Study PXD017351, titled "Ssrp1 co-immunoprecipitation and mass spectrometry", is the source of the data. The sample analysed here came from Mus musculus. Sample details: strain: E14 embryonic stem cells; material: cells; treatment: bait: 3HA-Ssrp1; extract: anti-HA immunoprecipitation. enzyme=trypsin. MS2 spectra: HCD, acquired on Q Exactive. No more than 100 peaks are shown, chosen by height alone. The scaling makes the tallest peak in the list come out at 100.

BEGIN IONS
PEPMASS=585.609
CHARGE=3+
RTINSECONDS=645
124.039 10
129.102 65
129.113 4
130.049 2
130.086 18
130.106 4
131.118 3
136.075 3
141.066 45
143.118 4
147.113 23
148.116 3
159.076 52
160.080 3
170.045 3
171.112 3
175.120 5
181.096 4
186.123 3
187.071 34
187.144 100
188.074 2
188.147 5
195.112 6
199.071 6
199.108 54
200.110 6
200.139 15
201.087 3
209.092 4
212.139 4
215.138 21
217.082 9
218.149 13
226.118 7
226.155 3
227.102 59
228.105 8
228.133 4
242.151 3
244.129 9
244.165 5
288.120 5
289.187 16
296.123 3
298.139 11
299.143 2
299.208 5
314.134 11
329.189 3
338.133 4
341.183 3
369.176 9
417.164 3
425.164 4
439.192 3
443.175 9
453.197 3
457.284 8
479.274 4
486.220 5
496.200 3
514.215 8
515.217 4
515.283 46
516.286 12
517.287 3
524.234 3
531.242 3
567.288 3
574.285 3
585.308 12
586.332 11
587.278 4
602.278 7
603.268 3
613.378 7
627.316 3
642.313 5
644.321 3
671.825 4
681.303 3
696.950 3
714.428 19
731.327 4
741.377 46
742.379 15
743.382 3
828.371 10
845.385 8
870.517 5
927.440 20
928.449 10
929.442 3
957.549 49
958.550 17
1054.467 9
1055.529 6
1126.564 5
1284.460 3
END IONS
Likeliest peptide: GEPESEAKGEPEPEAAK
Posterior probability: 99%
PTMs: none
Theoretical neutral mass: 1753.8006 Da
Intensity explained: 44%
Taxon: Mus musculus
Order taken from the database: G1-E2, P3-E4, S5-E6, G9-E10, P13-E14
Peak labels: 147.113 -> y1; 218.149 -> y2; 289.187 -> y3; 515.283 -> y5; 644.321 -> y6; 741.377 -> y7; 927.440 -> y9; 1055.529 -> y10; 1126.564 -> y11; 671.825 -> y13^2+; 187.071 -> b2; 828.371 -> b8; 129.102 -> y1-H2O; 130.086 -> y1-NH3; 200.139 -> y2-H2O; 159.076 -> a2; 288.120 -> int. SEA; 296.123 -> int. PES-H2O; 298.139 -> int. PEA; 314.134 -> int. PES; 369.176 -> int. PEAA; 443.175 -> int. EPES; 453.197 -> int. EPEP; 514.215 -> int. PESEA; 524.234 -> int. PEPEA; 148.116 -> y1 13C; 160.080 -> a2 13C; 188.074 -> b2 13C; 299.143 -> int. PEA 13C; 515.217 -> int. PESEA 13C; 516.286 -> y5 13C; 517.287 -> y5 13C2; 742.379 -> y7 13C; 743.382 -> y7 13C2; 928.449 -> y9 13C